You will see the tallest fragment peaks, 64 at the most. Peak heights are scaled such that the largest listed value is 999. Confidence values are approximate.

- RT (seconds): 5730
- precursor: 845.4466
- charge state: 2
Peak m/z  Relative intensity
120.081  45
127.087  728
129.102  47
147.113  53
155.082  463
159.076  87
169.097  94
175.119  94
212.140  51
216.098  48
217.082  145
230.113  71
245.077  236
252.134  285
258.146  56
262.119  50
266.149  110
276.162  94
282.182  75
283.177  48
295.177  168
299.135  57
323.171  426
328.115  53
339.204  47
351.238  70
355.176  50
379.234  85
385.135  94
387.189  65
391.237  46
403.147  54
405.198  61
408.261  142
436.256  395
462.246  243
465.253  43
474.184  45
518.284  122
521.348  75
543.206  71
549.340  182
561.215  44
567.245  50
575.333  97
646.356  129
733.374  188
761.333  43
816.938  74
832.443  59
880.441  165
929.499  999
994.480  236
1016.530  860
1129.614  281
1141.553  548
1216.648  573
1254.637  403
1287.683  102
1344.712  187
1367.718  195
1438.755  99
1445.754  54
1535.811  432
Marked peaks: 147.113 y1; 405.198 y3; 518.284 y4; 733.374 y6; 880.441 y7; 994.480 y8; 1141.553 y9; 1254.637 y10; 1367.718 y11; 1438.755 y12; 1535.811 y13; 816.938 y14++; 155.082 b2; 252.134 b3; 323.171 b4; 436.256 b5; 549.340 b6; 129.102 y1-H2O; 258.146 y2-H2O; 387.189 y3-H2O; 127.087 a2; 295.177 a4; 408.261 a5; 521.348 a6; 169.097 PA internal; 216.098 SQ internal; 262.119 FN internal; 266.149 PPA internal; 282.182 PAL internal; 379.234 PPAL internal; 120.081 immonium F
Likeliest peptide: GPPALIFNFSQLEEK
Reliability: secure
Modifications: none; Formula: C79H120N18O23; Error: +0.8 ppm; Intensity explained: 54%; Cleavages seen: 12 of 14; Source protein: Coatomer subunit alpha (LOC101251283, K4BVH7); Residues: 992-1006; Taxon: Solanum lycopersicum; Precursor neutral mass: 1688.879 Da; Stretches of unproven order: S10-Q11

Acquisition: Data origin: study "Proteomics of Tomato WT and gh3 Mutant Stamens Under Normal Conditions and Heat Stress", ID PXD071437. Sample: Solanum lycopersicum. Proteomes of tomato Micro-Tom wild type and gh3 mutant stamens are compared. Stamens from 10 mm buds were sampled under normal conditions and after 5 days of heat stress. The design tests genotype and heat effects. Experimental condition: strain: Micro-Tom; material: stamens from 10 mm floral buds. Proteins were subjected to digestion with trypsin. Instrument = Q Exactive.